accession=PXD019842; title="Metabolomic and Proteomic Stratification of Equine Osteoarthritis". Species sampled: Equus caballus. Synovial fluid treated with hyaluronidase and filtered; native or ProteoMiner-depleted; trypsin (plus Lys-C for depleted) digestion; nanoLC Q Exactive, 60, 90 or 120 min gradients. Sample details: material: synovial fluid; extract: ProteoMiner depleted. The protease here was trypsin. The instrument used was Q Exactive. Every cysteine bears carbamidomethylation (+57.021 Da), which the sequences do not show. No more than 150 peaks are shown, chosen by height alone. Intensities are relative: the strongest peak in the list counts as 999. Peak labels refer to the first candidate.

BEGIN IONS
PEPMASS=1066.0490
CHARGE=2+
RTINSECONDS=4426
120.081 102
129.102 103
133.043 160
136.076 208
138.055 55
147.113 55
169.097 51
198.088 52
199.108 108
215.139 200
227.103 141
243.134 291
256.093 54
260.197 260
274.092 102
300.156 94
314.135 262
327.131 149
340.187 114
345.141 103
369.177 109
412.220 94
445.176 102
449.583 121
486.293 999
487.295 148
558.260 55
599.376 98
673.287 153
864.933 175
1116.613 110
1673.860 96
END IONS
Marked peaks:
* 147.113 = y1 +K
* 260.197 = y2 +L
* 486.293 = y4 +PE
* 599.376 = y5 +I
* 1116.613 = y10
* 1673.860 = y15
* 243.134 = b2 +LE
* 300.156 = b3 +G
* 129.102 = y1-H2O
* 369.177 = b4-H2O
* 215.139 = a2
* 169.097 = AP internal
* 199.108 = PT internal
* 227.103 = PE internal
* 314.135 = PTD internal
* 340.187 = IPE internal
* 345.141 = EGSA internal
* 445.176 = PTDM internal
* 558.260 = PTDML internal
* 673.287 = PTDMLD internal
* 487.295 = y4 isotope
Ranked matches:
1. LEGSAPTDMLDSLTTIPELK [fairly high]
PTMs: none | Chemical formula: C92H155N21O34S | Calculated monoisotopic mass: 2130.0766 Da | Error: +3.2 ppm | Explained intensity: 74% | Bond coverage: 8 of 19 | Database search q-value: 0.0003 | Precursor neutral mass: 2130.083 Da | Order taken from the database: L1-E2, S4-A5, P6-L10, D11-T15, P17-E18